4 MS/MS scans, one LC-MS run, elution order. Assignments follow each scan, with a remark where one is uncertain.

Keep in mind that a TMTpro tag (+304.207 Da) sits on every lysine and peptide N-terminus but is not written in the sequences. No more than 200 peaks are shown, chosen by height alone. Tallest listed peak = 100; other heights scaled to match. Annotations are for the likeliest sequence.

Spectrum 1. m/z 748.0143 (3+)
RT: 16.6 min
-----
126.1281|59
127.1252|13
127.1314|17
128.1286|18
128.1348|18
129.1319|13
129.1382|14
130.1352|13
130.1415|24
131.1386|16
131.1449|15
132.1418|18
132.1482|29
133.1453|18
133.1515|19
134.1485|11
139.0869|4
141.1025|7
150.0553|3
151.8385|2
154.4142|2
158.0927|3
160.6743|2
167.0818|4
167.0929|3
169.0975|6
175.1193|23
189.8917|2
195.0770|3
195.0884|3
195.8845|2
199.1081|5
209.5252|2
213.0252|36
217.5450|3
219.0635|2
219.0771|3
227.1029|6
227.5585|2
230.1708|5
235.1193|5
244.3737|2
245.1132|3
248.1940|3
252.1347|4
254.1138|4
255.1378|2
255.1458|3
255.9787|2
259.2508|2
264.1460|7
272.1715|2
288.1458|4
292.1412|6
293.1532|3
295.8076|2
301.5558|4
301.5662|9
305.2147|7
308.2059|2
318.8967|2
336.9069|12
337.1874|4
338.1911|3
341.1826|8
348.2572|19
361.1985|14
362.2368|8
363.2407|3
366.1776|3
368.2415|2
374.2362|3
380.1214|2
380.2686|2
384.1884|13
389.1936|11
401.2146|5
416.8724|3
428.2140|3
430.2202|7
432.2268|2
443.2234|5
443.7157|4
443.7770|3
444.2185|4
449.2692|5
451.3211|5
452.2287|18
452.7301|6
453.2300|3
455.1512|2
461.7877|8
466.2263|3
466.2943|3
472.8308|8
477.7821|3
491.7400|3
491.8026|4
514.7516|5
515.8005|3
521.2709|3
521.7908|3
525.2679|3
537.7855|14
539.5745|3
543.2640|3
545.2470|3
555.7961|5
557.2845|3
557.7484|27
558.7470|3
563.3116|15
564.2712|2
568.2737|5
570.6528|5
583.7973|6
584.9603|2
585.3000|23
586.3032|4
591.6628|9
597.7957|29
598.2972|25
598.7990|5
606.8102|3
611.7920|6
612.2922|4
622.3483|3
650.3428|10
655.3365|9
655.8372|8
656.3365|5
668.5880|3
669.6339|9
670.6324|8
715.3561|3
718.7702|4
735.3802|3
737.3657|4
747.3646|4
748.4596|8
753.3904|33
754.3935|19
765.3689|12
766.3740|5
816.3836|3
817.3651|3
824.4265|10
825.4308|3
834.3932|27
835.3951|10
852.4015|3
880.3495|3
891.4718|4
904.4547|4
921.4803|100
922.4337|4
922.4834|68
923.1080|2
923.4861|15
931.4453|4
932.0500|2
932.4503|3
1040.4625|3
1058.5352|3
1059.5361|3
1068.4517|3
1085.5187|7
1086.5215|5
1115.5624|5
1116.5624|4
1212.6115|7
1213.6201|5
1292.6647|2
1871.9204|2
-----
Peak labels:
  175.1193 y1
  401.2146 y3
  585.3000 y5
  293.1532 y5++
  753.3904 y7
  824.4265 y8
  921.4803 y9
  1058.5352 y10
  1115.5624 y11
  1212.6115 y12
  606.8102 y12++
  655.3365 y13++
  362.2368 b1
  449.2692 b2
  563.3116 b3
  650.3428 b4
  765.3689 b5
  158.0927 y1-NH3
  384.1884 y3-NH3
  568.2737 y5-NH3
  735.3802 y7-H2O
  904.4547 y9-NH3
  834.3932 b6-H3PO4
  931.4453 b7-H3PO4
  1085.5187 b9-H3PO4
  611.7920 b10-H3PO4++
  622.3483 a4
  141.1025 int(PA-CO)
  167.0929 int(GH-CO)
  169.0975 int(PA)
  195.0884 int(GH)
  199.1081 int(PE-CO)
  227.1029 int(PE)
  235.1193 int(HP)
  252.1347 int(PPG)
  292.1412 int(PGH)
  337.1874 int(PAPA)
  389.1936 int(PPGH)
  521.2709 int(PAPAPS)
  557.2845 int(PPGHPA)
  305.2147 intact tag
  126.1281 tag reporter
  127.1252 tag reporter
  127.1314 tag reporter
  128.1286 tag reporter
  128.1348 tag reporter
  129.1319 tag reporter
  129.1382 tag reporter
  130.1352 tag reporter
  130.1415 tag reporter
  131.1386 tag reporter
  131.1449 tag reporter
  132.1418 tag reporter
  132.1482 tag reporter
  133.1453 tag reporter
  133.1515 tag reporter
  134.1485 tag reporter
  363.2407 b1 isotope
  586.3032 y5 isotope
  612.2922 b10-H3PO4++ isotope
  655.8372 y13++ isotope
  656.3365 y13++ 2nd isotope
  754.3935 y7 isotope
  766.3740 b5 isotope
  825.4308 y8 isotope
  835.3951 b6-H3PO4 isotope
  922.4834 y9 isotope
  923.4861 y9 2nd isotope
  932.4503 b7-H3PO4 isotope
  1059.5361 y10 isotope
  1086.5215 b9-H3PO4 isotope
  1116.5624 y11 isotope
  1213.6201 y12 isotope
Match: GSNSDS[+79.9663]PPGHPAPAPSPER with an M+1 precursor, 0.99
Calculated mass: 2240.0184 Da | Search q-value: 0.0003 | Measured neutral mass: 2241.021 Da (M+1 peak) | Order taken from the database: P13-A14, P15-S16, P17-E18

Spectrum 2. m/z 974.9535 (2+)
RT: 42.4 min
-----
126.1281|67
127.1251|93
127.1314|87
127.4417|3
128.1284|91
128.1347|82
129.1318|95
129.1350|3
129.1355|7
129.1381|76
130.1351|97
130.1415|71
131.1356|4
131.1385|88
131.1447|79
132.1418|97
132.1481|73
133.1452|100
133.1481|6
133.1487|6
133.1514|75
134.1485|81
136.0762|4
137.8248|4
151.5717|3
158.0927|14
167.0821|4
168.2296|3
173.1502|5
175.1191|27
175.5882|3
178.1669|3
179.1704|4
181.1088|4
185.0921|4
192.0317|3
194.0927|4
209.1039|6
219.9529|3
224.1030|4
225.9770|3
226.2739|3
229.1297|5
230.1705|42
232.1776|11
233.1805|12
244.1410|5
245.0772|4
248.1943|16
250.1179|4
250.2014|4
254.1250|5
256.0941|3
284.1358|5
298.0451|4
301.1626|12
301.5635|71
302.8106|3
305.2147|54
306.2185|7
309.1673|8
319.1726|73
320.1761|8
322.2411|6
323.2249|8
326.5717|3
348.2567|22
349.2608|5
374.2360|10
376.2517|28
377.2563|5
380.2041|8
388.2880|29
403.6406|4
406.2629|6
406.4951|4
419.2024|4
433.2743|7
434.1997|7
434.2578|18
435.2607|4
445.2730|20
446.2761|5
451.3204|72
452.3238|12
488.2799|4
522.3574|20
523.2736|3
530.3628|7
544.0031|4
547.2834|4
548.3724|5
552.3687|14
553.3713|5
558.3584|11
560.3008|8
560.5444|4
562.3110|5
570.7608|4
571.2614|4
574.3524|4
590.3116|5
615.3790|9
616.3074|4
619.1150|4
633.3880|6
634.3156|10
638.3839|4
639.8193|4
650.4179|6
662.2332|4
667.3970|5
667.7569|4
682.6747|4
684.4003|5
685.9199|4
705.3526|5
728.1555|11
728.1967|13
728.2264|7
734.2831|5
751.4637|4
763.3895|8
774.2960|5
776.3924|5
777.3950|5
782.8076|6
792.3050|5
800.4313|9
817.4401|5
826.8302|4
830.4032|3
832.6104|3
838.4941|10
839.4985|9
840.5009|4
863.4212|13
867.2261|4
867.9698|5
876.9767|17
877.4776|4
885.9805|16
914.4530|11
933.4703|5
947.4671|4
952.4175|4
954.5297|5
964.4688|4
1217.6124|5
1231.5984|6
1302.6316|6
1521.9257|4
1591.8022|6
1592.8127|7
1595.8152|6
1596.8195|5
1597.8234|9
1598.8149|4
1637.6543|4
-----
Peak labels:
  451.3204 y1
  522.3574 y2
  650.4179 y3
  751.4637 y4
  838.4941 y5
  376.2517 b1
  633.3880 y3-NH3
  445.2730 b2-H3PO4
  558.3584 b3-H3PO4
  615.3790 b4-H3PO4
  348.2567 a1
  305.2147 intact tag
  126.1281 tag reporter
  127.1251 tag reporter
  127.1314 tag reporter
  128.1284 tag reporter
  128.1347 tag reporter
  129.1318 tag reporter
  129.1350 tag reporter
  129.1355 tag reporter
  129.1381 tag reporter
  130.1351 tag reporter
  130.1415 tag reporter
  131.1356 tag reporter
  131.1385 tag reporter
  131.1447 tag reporter
  132.1418 tag reporter
  132.1481 tag reporter
  133.1452 tag reporter
  133.1481 tag reporter
  133.1487 tag reporter
  133.1514 tag reporter
  134.1485 tag reporter
  306.2185 intact tag isotope
  349.2608 a1 isotope
  377.2563 b1 isotope
  446.2761 b2-H3PO4 isotope
  452.3238 y1 isotope
  839.4985 y5 isotope
  840.5009 y5 2nd isotope
Match: AS[+79.9663]LGS[+79.9663]DDSTQAK with an M+1 precursor, 0.90; else AS[+79.9663]LGSDDS[+79.9663]TQAK with an M+1 precursor, 0.10
Calculated mass: 1946.8885 Da | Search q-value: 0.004 | Measured neutral mass: 1947.892 Da (M+1 peak) | Order taken from the database: S2-D7

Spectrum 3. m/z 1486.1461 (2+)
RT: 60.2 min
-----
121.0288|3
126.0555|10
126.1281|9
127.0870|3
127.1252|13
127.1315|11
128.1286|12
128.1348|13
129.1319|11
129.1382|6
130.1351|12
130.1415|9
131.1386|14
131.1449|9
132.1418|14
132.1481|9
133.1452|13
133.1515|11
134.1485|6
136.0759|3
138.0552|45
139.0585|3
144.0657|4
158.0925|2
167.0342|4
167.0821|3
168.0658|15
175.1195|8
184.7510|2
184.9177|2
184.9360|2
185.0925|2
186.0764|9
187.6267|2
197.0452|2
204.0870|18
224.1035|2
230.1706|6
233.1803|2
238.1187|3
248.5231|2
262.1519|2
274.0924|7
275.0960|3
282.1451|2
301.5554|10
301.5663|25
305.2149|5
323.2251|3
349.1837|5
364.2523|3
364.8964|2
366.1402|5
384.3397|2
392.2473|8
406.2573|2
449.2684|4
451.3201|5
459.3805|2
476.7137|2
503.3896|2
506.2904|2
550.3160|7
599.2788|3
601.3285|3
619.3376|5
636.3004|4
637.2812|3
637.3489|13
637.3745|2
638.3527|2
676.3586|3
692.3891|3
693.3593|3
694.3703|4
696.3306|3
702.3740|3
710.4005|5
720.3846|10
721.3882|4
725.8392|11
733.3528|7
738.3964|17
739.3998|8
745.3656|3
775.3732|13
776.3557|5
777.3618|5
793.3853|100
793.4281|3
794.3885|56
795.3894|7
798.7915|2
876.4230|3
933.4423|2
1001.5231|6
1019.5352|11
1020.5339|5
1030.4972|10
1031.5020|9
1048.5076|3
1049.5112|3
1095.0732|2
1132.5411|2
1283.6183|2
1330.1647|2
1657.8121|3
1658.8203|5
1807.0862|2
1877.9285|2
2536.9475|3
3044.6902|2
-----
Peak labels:
  175.1195 y1
  449.2684 b2
  506.2904 b3
  933.4423 b6
  1030.4972 b7
  158.0925 y1-NH3
  305.2149 intact tag
  126.1281 tag reporter
  127.1252 tag reporter
  127.1315 tag reporter
  128.1286 tag reporter
  128.1348 tag reporter
  129.1319 tag reporter
  129.1382 tag reporter
  130.1351 tag reporter
  130.1415 tag reporter
  131.1386 tag reporter
  131.1449 tag reporter
  132.1418 tag reporter
  132.1481 tag reporter
  133.1452 tag reporter
  133.1515 tag reporter
  134.1485 tag reporter
  1031.5020 b7 isotope
Match: GSGFT[+79.9663]VPGGTEELPEEEGGGGS[+79.9663]SGRR with an M+1 precursor, 0.25; else GSGFT[+79.9663]VPGGTEELPEEEGGGGSS[+79.9663]GRR with an M+1 precursor, 0.25; else GSGFT[+79.9663]VPGGT[+79.9663]EELPEEEGGGGSSGRR with an M+1 precursor, 0.05
Measured neutral mass: 2970.278 Da (M+1 peak)

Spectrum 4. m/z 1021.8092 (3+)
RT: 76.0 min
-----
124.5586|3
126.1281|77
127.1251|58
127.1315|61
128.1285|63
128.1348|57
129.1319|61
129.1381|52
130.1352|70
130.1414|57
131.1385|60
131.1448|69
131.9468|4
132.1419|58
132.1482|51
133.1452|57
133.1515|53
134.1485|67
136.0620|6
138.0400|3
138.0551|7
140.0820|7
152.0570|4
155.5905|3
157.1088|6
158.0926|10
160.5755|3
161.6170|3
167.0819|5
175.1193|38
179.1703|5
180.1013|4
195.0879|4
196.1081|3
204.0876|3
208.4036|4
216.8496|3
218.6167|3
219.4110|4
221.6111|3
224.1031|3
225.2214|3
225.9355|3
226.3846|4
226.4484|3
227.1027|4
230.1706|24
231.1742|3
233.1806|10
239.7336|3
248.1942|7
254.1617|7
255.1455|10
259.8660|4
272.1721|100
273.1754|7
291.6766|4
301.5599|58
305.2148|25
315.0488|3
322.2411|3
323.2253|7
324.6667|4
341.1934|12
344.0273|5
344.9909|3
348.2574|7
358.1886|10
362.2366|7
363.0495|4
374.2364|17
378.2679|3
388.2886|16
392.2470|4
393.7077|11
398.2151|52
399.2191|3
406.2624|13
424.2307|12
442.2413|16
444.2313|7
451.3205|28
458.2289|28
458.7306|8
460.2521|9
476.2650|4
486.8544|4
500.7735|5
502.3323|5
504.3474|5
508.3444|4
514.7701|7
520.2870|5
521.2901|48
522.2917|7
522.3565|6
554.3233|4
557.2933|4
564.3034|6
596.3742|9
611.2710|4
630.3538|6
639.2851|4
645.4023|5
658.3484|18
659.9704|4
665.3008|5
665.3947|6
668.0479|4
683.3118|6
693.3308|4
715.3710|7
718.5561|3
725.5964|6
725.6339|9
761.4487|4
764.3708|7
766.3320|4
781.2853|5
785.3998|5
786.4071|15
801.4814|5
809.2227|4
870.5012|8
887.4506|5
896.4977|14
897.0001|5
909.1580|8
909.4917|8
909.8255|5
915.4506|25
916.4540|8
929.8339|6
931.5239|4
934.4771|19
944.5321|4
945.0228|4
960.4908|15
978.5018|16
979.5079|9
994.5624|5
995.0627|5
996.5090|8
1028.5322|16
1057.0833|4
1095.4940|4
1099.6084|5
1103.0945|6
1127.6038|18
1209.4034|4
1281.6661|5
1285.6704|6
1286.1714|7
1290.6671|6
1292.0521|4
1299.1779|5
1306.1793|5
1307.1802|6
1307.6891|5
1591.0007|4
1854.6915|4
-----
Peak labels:
  175.1193 y1
  272.1721 y2
  406.2624 b1
  521.2901 b2
  658.3484 b3
  715.3710 b4
  358.1886 b4++
  786.4071 b5
  393.7077 b5++
  915.4506 b6
  458.2289 b6++
  1028.5322 b7
  514.7701 b7++
  1127.6038 b8
  564.3034 b8++
  1290.6671 b9
  157.1088 y1-H2O
  158.0926 y1-NH3
  254.1617 y2-H2O
  255.1455 y2-NH3
  341.1934 y3-H3PO4
  442.2413 y4-H3PO4
  781.2853 y7-H3PO4
  896.4977 b11-H3PO4++
  994.5624 b13-H3PO4++
  378.2679 a1
  630.3538 a3
  887.4506 a6
  1099.6084 a8
  195.0879 int(HG)
  596.3742 int(YK)
  305.2148 intact tag
  126.1281 tag reporter
  127.1251 tag reporter
  127.1315 tag reporter
  128.1285 tag reporter
  128.1348 tag reporter
  129.1319 tag reporter
  129.1381 tag reporter
  130.1352 tag reporter
  130.1414 tag reporter
  131.1385 tag reporter
  131.1448 tag reporter
  132.1419 tag reporter
  132.1482 tag reporter
  133.1452 tag reporter
  133.1515 tag reporter
  134.1485 tag reporter
  273.1754 y2 isotope
  458.7306 b6++ isotope
  522.2917 b2 isotope
  897.0001 b11-H3PO4++ isotope
  916.4540 b6 isotope
  995.0627 b13-H3PO4++ isotope
Match: TDHGAEIVYKS[+79.9663]PVVS[+79.9663]GDTS[+79.9663]PR, 0.98
Calculated mass: 3062.4050 Da | Precursor error: +0.3 ppm | Measured neutral mass: 3062.406 Da | Order taken from the database: K10-S19

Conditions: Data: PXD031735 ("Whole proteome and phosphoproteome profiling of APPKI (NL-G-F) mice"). The sample under study is from Mus musculus. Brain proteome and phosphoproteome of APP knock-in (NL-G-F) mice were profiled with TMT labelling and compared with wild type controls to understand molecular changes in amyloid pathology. Sample conditions: material: brain. enzyme=trypsin. These are HCD spectra acquired on Q Exactive HF.